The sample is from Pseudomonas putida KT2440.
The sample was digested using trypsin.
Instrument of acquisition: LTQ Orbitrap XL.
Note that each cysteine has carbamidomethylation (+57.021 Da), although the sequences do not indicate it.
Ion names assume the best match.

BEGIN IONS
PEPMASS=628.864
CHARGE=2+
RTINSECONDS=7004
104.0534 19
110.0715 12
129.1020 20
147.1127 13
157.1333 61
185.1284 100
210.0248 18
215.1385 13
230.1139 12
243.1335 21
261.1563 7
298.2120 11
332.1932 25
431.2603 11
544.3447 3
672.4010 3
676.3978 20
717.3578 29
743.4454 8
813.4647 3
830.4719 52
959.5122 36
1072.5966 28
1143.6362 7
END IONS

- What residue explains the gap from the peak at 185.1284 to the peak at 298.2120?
  Between the peaks lies a gap of 113.0836, matching leucine or isoleucine (L/I), for which the residue mass is 113.0841.

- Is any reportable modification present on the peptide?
  No modifications to list.

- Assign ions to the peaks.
  129.1020: y1-H2O
147.1127: y1
157.1333: a2
185.1284: b2
215.1385: internal-LE-CO
243.1335: internal-LE
261.1563: y3
298.2120: b3
332.1932: y4
431.2603: y5
544.3447: y6
672.4010: y7
743.4454: y8
830.4719: y9
959.5122: y10
1072.5966: y11
1143.6362: y12

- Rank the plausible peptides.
  #1 IALESAQLVAGGK [firm, 99%]

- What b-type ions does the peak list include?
  b2 and b3.

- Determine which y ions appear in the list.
  y1, y3, y4, y5, y6, y7, y8, y9, y10, y11 and y12.

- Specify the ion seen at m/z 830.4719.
  The ion observed at m/z 830.4719 is y9. It represents the last 9 residues (SAQLVAGGK), charge 1+.

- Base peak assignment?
  The identity of the m/z 185.1284 peak is b2: the first 2 residues (IA), charge 1+.